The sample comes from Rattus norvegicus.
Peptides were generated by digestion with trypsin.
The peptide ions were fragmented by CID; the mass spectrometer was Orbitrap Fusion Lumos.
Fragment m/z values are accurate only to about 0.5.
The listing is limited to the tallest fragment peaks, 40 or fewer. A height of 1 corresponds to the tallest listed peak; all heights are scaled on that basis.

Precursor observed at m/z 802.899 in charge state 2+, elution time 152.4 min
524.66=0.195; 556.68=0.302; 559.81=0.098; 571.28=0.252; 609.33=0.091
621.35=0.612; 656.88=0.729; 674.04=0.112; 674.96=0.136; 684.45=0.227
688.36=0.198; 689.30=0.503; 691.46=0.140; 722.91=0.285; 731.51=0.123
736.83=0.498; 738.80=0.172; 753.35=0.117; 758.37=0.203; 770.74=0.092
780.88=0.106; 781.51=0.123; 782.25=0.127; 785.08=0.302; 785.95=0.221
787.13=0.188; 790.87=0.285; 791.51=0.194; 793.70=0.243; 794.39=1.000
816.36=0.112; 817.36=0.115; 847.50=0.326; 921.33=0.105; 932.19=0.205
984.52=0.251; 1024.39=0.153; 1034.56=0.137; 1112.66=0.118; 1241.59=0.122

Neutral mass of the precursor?
Multiplying (m/z − 1.00728) by 2 gives a neutral mass of 1603.783 Da.

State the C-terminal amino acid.
The residue is asparagine (N).

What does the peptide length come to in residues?
A total of 11 residues.

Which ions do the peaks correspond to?
mz,ion
794.39,precursor-H2O(2+)
656.88,b_9(2+)
621.35,y_5
736.83,b_10(2+)
847.50,b_5
556.68,b_7(2+)
571.28,b_3
984.52,b_6
684.45,b_4
758.37,y_6
1034.56,y_8
1241.59,b_8
1112.66,b_7
921.33,y_7

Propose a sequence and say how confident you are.
- (+229.16)-ILDIYHQEAC(+57.02)N | almost certain

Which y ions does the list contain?
y5, y6, y7 and y8.

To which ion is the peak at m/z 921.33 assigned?
m/z 921.33 is labelled y_7, which refers to the last 7 residues (YHQEACN), charge 1+.

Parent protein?
Carbamoyl-phosphate synthase [ammonia], mitochondrial (Cps1, P07756), residues 1040 to 1050.

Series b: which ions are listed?
b3, b4, b5, b6, b7, b8, b9 and b10.